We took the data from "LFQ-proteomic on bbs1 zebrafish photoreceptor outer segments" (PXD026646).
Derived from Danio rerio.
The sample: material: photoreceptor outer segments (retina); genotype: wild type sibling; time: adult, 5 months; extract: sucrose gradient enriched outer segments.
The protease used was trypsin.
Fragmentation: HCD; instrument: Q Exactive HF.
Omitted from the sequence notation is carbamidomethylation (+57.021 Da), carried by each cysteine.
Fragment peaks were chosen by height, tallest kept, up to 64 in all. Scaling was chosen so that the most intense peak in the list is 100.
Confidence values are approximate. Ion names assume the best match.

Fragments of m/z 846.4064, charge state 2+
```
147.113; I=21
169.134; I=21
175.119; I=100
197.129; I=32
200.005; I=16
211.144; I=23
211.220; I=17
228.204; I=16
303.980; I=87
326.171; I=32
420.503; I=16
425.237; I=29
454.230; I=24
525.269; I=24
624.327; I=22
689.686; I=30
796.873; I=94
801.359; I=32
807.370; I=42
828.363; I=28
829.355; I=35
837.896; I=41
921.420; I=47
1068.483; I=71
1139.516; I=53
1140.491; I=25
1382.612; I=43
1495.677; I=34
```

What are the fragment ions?
147.113  y1
807.370  y7
921.420  y8
1068.483  y9
1139.516  y10
1382.612  y12
1495.677  y13
796.873  y14++
197.129  b2
425.237  b4
624.327  b6
169.134  a2
837.896  prec-NH3++
211.144  internal PL
326.171  internal PLD
454.230  internal PLDQ
525.269  internal PLDQA

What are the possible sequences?
VPLDQAFNGNCSLEK
Estimated confidence: near certain, 99%

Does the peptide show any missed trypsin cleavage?
The peptide contains none.

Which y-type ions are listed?
y1, y7, y8, y9, y10, y12, y13 and y14.

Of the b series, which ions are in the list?
b2, b4 and b6.